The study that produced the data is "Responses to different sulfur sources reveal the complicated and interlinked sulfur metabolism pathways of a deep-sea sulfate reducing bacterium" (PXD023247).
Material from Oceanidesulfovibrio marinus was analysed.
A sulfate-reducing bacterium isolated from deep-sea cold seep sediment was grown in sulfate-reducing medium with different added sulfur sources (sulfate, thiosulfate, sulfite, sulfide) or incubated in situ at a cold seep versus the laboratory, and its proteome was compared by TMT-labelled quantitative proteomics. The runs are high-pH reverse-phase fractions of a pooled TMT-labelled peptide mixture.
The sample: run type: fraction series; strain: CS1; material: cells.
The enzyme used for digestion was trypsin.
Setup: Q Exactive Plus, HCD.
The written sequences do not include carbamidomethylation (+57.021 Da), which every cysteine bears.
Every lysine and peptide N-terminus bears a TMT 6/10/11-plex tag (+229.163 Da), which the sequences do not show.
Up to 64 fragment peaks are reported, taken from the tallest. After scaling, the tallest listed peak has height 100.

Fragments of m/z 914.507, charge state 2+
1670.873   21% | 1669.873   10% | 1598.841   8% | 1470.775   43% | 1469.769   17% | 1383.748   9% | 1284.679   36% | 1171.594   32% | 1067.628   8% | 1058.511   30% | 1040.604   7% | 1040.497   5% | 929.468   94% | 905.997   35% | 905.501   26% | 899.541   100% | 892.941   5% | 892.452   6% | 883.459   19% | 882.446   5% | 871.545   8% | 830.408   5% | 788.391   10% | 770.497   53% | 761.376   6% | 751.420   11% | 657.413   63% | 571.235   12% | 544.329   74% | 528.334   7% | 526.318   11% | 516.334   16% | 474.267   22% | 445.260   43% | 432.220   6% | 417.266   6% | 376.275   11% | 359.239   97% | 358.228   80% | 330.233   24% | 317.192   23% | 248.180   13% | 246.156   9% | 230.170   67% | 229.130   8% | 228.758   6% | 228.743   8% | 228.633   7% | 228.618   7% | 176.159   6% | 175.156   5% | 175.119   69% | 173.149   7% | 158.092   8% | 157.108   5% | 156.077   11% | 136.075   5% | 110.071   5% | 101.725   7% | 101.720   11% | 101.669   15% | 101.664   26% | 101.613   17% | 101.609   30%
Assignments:
mz,ion
157.108,y1-H2O
158.092,y1-NH3
175.119,y1
229.130,y2-NH3
230.170,whole tag
246.156,y2
330.233,a1
358.228,b1
359.239,y3
417.266,a2
445.260,b2
474.267,y4
516.334,a3
526.318,b3-H2O
544.329,b3
571.235,int. PASAED
657.413,b4
761.376,y7
770.497,b5
871.545,a6
899.541,b6
905.501,precursor-H2O^2
905.997,precursor-NH3^2
929.468,y9
1040.497,y10-H2O
1058.511,y10
1067.628,b8
1171.594,y11
1284.679,y12
1383.748,y13
1469.769,b12
1470.775,y14
Ranking:
1. QSVLLEPASAEDLAR (prob. 0.99)
PTMs: only the fixed ones | Elemental formula: C76[13C]4H135N20[15N]O27 | Intensity explained: 77% | Cleavages seen: 11 of 14 | Measured neutral mass: 1826.999 Da